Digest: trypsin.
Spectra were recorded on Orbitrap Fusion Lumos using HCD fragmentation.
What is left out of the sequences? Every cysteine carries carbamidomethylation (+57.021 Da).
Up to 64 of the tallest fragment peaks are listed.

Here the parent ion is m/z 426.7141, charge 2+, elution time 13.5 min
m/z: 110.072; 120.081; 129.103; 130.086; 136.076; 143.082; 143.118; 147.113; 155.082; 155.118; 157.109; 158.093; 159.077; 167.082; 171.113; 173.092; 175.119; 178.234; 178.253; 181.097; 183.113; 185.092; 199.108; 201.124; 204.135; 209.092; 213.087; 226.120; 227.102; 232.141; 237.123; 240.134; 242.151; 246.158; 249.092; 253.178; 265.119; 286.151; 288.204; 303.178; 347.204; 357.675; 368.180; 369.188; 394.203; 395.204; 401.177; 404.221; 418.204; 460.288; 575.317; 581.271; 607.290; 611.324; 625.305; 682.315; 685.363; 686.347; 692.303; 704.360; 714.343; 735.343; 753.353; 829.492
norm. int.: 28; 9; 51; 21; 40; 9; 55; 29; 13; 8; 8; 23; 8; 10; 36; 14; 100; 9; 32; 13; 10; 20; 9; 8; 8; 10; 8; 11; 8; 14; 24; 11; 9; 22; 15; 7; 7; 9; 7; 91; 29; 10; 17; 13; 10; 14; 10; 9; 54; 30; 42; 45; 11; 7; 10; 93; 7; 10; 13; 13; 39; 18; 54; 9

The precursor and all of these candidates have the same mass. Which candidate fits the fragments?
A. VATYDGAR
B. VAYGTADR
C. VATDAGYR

A, VATYDGAR. Matched b and y ion counts: 8 for A, 4 for B and 6 for C.

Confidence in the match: firm
Peak labels:
175.12 y1 +R
246.16 y2 +A
303.18 y3 +G
418.20 y4 +D
581.27 y5 +Y
682.32 y6 +T
753.35 y7 +A
171.11 b2 +VA
157.11 y1-H2O
158.09 y1-NH3
286.15 y3-NH3
401.18 y4-NH3
735.34 y7-H2O
143.12 a2
155.08 internal AT-H2O
173.09 internal AT
237.12 internal TY-CO
265.12 internal TY
136.08 imm. Y